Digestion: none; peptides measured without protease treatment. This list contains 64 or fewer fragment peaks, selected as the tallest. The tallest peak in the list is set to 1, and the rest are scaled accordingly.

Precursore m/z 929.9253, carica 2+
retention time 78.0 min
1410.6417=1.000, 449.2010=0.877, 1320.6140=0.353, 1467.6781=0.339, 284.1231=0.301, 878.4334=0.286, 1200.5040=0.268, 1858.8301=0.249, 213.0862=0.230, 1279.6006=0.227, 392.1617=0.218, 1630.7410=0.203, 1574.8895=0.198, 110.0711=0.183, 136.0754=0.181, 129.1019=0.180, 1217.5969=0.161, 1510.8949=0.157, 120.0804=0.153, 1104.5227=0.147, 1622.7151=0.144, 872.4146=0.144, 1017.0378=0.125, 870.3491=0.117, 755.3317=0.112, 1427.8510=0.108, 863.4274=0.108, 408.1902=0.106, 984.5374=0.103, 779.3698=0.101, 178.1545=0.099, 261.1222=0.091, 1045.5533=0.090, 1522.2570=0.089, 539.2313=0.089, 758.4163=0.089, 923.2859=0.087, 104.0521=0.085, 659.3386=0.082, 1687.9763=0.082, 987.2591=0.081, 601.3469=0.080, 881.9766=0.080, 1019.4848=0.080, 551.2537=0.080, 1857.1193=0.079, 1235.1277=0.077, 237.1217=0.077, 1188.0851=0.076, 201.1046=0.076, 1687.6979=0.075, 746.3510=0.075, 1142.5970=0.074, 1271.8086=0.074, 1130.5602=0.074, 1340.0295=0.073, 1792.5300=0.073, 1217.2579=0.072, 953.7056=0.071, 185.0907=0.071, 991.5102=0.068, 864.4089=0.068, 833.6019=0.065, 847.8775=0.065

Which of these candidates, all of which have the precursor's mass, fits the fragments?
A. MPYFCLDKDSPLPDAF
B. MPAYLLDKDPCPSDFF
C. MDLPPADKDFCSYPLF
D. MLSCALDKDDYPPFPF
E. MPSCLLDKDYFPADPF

MPYFCLDKDSPLPDAF, candidate A. Match counts for b and y ions: 16 for A, 2 for B, 1 for C, 1 for D and 4 for E.

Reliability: 0.99
Marked peaks: imm. M at 104.0521; imm. F at 120.0804; imm. Y at 136.0754; int(SP) at 185.0907; a2 at 201.1046; int(PD) at 213.0862; y2 at 237.1217; int(PY) at 261.1222; int(PDA) at 284.1231; b3 at 392.1617; int(PYF) at 408.1902; y4 at 449.2010; b4 at 539.2313; y6 at 659.3386; b6 at 755.3317; y15²⁺ at 864.4089; b7 at 870.3491; y10 at 1104.5227; b10 at 1200.5040; y11 at 1217.5969; y12 at 1320.6140; b12 at 1410.6417; y13 at 1467.6781; b14 at 1622.7151; y14 at 1630.7410; parent at 1858.8301